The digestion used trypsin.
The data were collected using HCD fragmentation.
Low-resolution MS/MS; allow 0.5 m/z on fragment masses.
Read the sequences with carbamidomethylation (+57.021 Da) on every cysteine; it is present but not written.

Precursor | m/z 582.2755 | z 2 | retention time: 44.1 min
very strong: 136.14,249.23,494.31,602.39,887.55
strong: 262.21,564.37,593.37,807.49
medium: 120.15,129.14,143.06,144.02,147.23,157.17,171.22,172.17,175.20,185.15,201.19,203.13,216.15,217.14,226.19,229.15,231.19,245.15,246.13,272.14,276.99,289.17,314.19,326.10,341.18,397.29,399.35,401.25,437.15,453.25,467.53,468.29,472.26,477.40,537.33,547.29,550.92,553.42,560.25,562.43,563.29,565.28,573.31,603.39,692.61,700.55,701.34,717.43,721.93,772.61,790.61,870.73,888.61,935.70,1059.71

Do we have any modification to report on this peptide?
No, none to report.

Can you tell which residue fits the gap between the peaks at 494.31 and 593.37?
The peaks are 99.06 apart, matching valine (V) with residue mass 99.07.

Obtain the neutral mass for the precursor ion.
In daltons, 1162.536, from (m/z − 1.00728) × 2.

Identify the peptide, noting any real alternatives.
NGGQDVVGFDR
Certainty: very high, 99%
Could also be: -

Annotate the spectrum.
mz,ion
120.15,imm F
157.17,y1-H2O
172.17,b2
175.20,y1
201.19,a3
229.15,b3
437.15,y3
468.29,y8++
472.26,b5
494.31,y4
573.31,precursor-H2O++
593.37,y5
807.49,y7

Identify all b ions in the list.
b2, b3 and b5.

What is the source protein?
6-phosphogluconate dehydrogenase (DR_1595, Q9RU02), residues 23 to 33.

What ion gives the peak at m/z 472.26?
The ion b5 gives the peak at m/z 472.26; it corresponds to the first 5 residues (NGGQD), charge 1+.

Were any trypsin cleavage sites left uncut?
Count: 0.